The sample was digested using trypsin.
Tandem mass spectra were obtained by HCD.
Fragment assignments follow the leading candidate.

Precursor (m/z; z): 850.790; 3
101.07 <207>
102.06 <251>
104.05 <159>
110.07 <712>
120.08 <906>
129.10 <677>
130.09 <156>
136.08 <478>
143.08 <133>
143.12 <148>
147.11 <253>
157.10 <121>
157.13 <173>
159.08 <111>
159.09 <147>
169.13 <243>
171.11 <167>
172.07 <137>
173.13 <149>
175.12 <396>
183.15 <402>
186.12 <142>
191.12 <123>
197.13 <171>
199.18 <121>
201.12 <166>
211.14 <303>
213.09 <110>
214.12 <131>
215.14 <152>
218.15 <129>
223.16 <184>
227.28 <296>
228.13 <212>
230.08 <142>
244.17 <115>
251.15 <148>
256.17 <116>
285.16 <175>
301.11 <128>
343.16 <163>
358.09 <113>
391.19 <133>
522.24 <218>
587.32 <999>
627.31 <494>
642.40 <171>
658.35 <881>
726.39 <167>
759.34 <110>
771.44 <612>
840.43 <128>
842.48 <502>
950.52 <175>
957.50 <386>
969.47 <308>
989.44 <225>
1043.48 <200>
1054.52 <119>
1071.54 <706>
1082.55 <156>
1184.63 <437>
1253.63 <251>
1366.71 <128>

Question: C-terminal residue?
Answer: Arginine, written R.

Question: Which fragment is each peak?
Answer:
imm(E) 102.06
imm(M) 104.05
GL-CO internal 143.12
PV-CO internal 169.13
GL internal 171.11
NG internal 172.07
y1+ 175.12
a2+ 183.15
PV internal 197.13
b2+ 211.14
TL internal 215.14
LN internal 228.13
ND internal 230.08
ALA internal 256.17
y5-H2O++ 285.16
NDA internal 301.11
LND internal 343.16
y3+ 391.19
y5+ 587.32
y6+ 658.35
b7+ 726.39
y7+ 771.44
b8+ 840.43
y8+ 842.48
y9+ 957.50
b9+ 969.47
y10-NH3+ 1054.52
y10+ 1071.54
b10+ 1082.55
y11+ 1184.63
b12+ 1253.63
b13+ 1366.71

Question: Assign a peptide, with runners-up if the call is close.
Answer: PLPGM[+15.9949]TLNELNGLLNDALAPVSER - highly likely

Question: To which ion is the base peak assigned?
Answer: m/z 587.32 = y5+; the last 5 residues (PVSER), charge 1+.